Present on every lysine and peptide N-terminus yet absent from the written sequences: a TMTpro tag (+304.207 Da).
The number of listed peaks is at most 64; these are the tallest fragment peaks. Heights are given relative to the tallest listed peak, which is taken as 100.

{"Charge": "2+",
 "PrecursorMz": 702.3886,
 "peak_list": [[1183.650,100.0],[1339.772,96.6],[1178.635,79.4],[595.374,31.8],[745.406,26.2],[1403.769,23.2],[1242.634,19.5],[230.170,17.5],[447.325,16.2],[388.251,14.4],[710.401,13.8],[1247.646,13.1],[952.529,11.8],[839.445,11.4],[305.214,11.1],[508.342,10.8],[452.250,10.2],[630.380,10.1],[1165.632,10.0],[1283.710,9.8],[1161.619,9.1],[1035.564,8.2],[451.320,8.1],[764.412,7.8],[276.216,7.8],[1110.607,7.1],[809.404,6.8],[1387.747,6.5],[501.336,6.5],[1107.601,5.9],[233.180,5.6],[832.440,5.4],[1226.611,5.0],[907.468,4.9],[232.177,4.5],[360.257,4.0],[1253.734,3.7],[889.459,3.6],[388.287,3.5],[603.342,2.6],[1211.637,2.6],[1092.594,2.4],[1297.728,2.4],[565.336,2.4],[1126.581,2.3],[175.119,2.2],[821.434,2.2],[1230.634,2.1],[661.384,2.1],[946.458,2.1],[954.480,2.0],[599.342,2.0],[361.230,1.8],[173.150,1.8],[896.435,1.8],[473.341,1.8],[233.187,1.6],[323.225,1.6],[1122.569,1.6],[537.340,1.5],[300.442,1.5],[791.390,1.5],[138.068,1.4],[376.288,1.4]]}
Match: M[Oxidation]IEDSGK (prob. 0.99)
Monoisotopic mass: 1402.7623 Da
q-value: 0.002
Protein match: Dystrobrevin alpha (DTNA, Q9Y4J8)
Assigned peaks:
- 451.32: y1
- 508.34: y2
- 595.37: y3
- 710.40: y4
- 839.45: y5
- 952.53: y6
- 452.25: b1
- 565.34: b2
- 809.40: b4
- 896.44: b5
- 821.43: y5-H2O
- 501.34: b2-CH4SO
- 630.38: b3-CH4SO
- 745.41: b4-CH4SO
- 791.39: b4-H2O
- 832.44: b5-CH4SO
- 889.46: b6-CH4SO
- 537.34: a2
- 1403.77: parent
- 305.21: whole tag

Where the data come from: The origin of the sample is Homo sapiens. Heart tissue reduced/alkylated (TCEP, chloroacetamide), SP3 Lys-C/trypsin digestion, TiO2 then Fe-NTA phosphopeptide enrichment, TMTpro labelling, high-pH reversed-phase fractionation into 12 fractions, nanoLC C18 on Q Exactive HF-X, DDA top15 HCD. The enzyme used for digestion was trypsin. Instrument used: Q Exactive HF-X. Note that fragments of known charge are reported as if singly charged.